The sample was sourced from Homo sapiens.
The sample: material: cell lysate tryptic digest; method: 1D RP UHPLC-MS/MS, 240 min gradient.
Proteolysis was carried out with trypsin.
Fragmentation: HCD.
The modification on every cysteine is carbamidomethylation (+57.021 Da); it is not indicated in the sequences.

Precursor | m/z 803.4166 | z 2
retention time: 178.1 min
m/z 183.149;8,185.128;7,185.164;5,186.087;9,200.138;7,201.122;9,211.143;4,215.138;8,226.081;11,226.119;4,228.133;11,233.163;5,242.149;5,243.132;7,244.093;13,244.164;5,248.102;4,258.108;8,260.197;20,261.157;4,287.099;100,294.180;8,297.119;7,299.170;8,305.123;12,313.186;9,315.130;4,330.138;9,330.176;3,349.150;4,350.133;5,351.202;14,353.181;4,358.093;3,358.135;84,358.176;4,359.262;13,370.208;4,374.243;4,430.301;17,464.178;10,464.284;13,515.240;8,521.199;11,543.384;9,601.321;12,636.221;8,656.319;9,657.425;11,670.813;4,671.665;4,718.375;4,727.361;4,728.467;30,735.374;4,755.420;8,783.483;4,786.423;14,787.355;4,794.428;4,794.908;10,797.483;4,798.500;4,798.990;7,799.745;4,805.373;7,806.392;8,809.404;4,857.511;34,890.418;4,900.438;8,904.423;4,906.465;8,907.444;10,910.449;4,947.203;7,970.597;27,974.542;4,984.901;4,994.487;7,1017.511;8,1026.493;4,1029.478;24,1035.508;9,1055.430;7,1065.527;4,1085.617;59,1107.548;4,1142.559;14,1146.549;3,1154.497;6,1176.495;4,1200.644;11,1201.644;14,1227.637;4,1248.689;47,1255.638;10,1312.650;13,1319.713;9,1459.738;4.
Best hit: [+43.0058]-ENAYDLEANLAVLK
Estimated probability: 0.99
Modified residues: carbamylation on the N-terminus | Chemical formula: C70H112N18O25 | Error: +8.7 ppm | Taxon: Homo sapiens
Peak assignments: 185.128: internal LA, 186.087: internal NA, 200.138: internal NL-CO, 215.138: internal LE-CO, 228.133: internal NL, 243.132: internal LE, 260.197: y2, 287.099: b2, 297.119: internal EAN-H2O, 299.170: internal ANL, 315.130: internal EAN, 330.138: a3, 349.150: internal NAY, 350.133: internal AYD, 358.135: b3, 359.262: y3, 370.208: internal ANLA, 430.301: y4, 464.178: internal NAYD, 521.199: b4, 543.384: y5, 636.221: b5, 657.425: y6, 728.467: y7, 794.908: precursor-NH3 2+, 857.511: y8, 970.597: y9, 1085.617: y10, 1176.495: b10, 1248.689: y11, 1319.713: y12